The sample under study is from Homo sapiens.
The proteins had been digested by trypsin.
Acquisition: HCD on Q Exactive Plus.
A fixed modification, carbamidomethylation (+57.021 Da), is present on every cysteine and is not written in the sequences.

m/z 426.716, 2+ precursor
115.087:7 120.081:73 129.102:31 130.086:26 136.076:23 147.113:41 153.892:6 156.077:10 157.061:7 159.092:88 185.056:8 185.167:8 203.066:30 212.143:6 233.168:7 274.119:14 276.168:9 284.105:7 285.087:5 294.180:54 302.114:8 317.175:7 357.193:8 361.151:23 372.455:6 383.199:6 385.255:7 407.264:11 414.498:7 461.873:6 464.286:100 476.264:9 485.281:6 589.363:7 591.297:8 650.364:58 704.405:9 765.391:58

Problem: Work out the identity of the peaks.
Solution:
120.081	Imm-F
129.102	y1-H2O+
130.086	y1-NH3+
147.113	y1+
159.092	Imm-W
274.119	b2+
276.168	y2-H2O+
294.180	y2+
302.114	internal WD
361.151	a3+
383.199	y6++
407.264	y3+
464.286	y4+
765.391	y6+

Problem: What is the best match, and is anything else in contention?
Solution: {"SWDGLFK": "99%"}

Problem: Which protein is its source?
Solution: Cytochrome P450 27C1 (CYP27C1, Q4G0S4), residues 292 to 298.

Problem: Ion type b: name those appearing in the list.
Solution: b2.

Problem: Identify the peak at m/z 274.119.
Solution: m/z: 274.119 | Ion: b2+ | Description: the first 2 residues (SW), charge 1+